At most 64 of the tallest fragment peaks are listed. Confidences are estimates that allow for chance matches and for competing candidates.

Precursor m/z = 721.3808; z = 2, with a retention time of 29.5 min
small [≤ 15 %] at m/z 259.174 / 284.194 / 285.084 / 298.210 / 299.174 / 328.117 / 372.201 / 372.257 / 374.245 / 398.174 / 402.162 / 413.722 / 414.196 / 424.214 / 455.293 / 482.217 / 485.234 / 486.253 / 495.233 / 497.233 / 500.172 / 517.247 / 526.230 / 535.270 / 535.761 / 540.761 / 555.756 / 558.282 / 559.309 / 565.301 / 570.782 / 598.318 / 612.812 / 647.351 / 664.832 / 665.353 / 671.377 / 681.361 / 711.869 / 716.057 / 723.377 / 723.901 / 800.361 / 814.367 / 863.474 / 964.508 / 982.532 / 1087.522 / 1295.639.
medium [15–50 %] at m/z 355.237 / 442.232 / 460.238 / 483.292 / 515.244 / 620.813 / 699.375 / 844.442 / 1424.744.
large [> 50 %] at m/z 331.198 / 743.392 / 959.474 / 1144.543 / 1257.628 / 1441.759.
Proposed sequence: LALGQDTPSVEPSK (confidence 99%)
Molecular formula: C62H104N16O23 | Precursor mass error: +0.7 ppm | Bonds covered: 11 of 13 | Protein's organism: Caulobacter vibrioides | Measured neutral mass: 1440.747 Da | Residues the ladder does not order: P8-S9, P12-S13
Annotated peaks:
ion	m/z
b3	298.210
y3	331.198
b4	355.237
y7(2+)	372.201
int GQDT	402.162
y8-H2O(2+)	413.722
int LGQD	414.196
y4-H2O	442.232
a5	455.293
y4	460.238
b5	483.292
y10-H2O(2+)	535.270
y10-NH3(2+)	535.761
y5	559.309
b6	598.318
y12-NH3(2+)	620.813
y13(2+)	664.832
b7-H2O	681.361
b7	699.375
y7	743.392
y8	844.442
y9	959.474
b10-H2O	964.508
b10	982.532
y10	1087.522
y11	1144.543
y12	1257.628
b13	1295.639
precursor	1441.759

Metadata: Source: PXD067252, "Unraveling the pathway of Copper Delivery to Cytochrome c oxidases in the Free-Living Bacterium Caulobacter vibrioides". Organism: Caulobacter vibrioides NA1000. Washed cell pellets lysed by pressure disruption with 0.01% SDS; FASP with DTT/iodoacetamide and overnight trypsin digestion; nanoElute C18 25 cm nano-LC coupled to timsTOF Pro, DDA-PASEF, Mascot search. Recorded for this sample: strain: NA1000; material: whole cells. The protease used was trypsin. Measurements were performed with timsTOF Pro as the instrument.